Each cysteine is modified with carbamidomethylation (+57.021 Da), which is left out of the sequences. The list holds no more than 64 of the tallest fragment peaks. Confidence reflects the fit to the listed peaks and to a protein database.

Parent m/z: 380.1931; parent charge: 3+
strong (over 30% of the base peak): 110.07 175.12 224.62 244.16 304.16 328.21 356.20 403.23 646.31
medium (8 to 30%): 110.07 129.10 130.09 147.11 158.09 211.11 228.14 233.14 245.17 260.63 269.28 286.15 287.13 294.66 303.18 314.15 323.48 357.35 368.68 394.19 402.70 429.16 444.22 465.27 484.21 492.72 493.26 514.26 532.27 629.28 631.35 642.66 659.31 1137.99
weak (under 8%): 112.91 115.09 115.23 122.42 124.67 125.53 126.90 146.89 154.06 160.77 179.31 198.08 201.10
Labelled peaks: 175.12 (y1 +R); 304.16 (y2 +E); 403.23 (y3 +V); 532.27 (y4 +E); 646.31 (y5 +N); 228.14 (b2 +RA); 356.20 (b3 +Q); 493.26 (b4 +H); 368.68 (b6 2+ +NE); 158.09 (y1-NH3); 286.15 (y2-H2O); 287.13 (y2-NH3); 514.26 (y4-H2O); 629.28 (y5-NH3); 328.21 (a3); 465.27 (a4); 110.07 (imm(H))
Candidate: RAQHNEVER - 99%
Mods: none; Chemical formula: C45H75N19O16; Theoretical neutral mass: 1137.5639 Da; Mass error: -5.7 ppm; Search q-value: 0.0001; Precursor neutral mass: 1137.557 Da; Order taken from the database: R1-A2

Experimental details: Origin (species): Mus musculus. Sample details: material: neutrophils; treatment: fMLP; bait GST-Rac1-G15A; extract: GST-Rac1-G15A pull-down, high-pH reversed-phase fractions. Proteolysis was carried out with trypsin. Mass spectrometer Orbitrap Fusion Lumos, fragmentation HCD.